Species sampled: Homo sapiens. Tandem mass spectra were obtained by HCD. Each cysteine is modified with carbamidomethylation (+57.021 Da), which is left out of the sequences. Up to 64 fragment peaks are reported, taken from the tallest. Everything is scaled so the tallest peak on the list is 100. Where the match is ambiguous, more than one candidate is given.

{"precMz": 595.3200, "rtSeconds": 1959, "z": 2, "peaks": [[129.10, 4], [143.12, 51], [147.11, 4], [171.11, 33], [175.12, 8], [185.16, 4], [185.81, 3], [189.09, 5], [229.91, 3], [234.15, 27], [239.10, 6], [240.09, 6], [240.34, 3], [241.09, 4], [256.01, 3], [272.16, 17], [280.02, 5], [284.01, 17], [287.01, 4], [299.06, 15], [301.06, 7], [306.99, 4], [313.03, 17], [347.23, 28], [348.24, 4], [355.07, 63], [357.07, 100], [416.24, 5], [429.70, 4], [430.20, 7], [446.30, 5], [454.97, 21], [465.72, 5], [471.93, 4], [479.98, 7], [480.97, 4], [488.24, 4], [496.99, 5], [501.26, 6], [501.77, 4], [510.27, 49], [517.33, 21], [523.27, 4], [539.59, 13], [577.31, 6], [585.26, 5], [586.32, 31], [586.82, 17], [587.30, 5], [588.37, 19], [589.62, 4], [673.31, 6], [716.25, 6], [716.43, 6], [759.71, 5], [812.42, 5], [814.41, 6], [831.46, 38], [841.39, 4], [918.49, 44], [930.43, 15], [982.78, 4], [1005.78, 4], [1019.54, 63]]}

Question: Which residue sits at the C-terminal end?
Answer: Residue: lysine (K).

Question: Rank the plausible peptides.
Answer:
- GITSDQAAVISK | good, 90%

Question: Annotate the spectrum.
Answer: 129.10 is y1-18, 143.12 is a2, 147.11 is y1, 171.11 is b2, 189.09 is TS internal, 234.15 is y2, 272.16 is b3, 347.23 is y3, 416.24 is y8(2+), 446.30 is y4, 501.26 is y10-18(2+), 510.27 is y10(2+), 517.33 is y5, 585.26 is b6-17, 586.32 is prec-18(2+), 586.82 is prec-17(2+), 588.37 is y6, 673.31 is b7, 716.43 is y7, 831.46 is y8, 918.49 is y9, 1019.54 is y10

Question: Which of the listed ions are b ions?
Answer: b2, b3 and b7.

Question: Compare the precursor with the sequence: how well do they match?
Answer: Compared with the calculated m/z (595.3248), the error amounts to -8.0 ppm.

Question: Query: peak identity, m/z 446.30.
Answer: The m/z 446.30 peak is y4, meaning the last 4 residues (VISK), charge 1+.

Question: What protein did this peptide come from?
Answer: COMM domain-containing protein 1 (COMMD1, Q8N668), residues 85 to 96.